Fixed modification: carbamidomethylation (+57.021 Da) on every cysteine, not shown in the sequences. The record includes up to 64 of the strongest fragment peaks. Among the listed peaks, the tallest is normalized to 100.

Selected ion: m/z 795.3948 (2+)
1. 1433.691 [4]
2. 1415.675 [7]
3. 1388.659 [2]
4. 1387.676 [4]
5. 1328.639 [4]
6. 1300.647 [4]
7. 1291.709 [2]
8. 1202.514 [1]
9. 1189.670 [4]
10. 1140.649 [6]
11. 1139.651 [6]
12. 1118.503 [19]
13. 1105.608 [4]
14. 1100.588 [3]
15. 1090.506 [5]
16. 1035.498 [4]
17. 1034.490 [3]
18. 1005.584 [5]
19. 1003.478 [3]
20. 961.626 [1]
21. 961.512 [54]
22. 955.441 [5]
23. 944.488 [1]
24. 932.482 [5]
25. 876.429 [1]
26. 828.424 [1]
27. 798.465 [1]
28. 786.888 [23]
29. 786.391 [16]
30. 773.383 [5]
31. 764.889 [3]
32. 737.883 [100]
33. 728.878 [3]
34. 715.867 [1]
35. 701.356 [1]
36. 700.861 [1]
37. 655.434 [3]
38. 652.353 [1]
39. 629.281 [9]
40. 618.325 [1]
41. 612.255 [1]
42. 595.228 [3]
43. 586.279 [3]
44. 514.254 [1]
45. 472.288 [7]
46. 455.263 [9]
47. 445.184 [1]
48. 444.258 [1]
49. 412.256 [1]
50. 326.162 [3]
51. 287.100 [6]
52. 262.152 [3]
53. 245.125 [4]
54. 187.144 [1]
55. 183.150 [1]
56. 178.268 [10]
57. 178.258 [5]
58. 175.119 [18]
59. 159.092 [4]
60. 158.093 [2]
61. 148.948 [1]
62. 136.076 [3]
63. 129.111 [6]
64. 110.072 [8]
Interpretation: DGNWRPGTAYPLSR
Estimated confidence: 99%
Modified residues: none
Chemical formula: C70H104N22O21
Calculated mass: 1588.7746 Da
Error: +0.3 ppm
Bonds covered: 7 of 13
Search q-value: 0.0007
Neutral mass: 1588.775 Da
Residues the ladder does not order: G2-N3, W4-R5, P6-A9, P11-L12
Annotated peaks: 136.08 imm(Y) | 158.09 y1-NH3 | 159.09 imm(W) | 175.12 y1 | 245.13 y2-NH3 | 262.15 y2 | 287.10 b3 | 455.26 y4-NH3 | 472.29 y4 | 514.25 GNWR internal | 612.26 b5-NH3 | 618.33 y5-NH3 | 629.28 b5 | 652.35 y11 2+ | 700.86 y12-NH3 2+ | 701.36 y12-NH3 2+ 13C | 728.88 y13-H2O 2+ | 737.88 y13 2+ | 786.39 precursor-H2O 2+ | 786.89 precursor-NH3 2+ | 944.49 y9-NH3 | 955.44 b9 | 961.51 y9 | 1090.51 a10 | 1100.59 y10-NH3 | 1118.50 b10 | 1300.65 a12 | 1328.64 b12 | 1387.68 a13 | 1415.68 b13

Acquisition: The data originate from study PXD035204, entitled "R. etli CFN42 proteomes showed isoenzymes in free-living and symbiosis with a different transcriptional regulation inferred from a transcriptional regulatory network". This one is from Rhizobium etli CFN 42. Sample details: strain: CFN42; material: free-living cells; setting: free-living culture; time: 6 h growth; medium: minimal medium with ammonium chloride and succinate. The sample was digested using trypsin. Acquired on LTQ with HCD.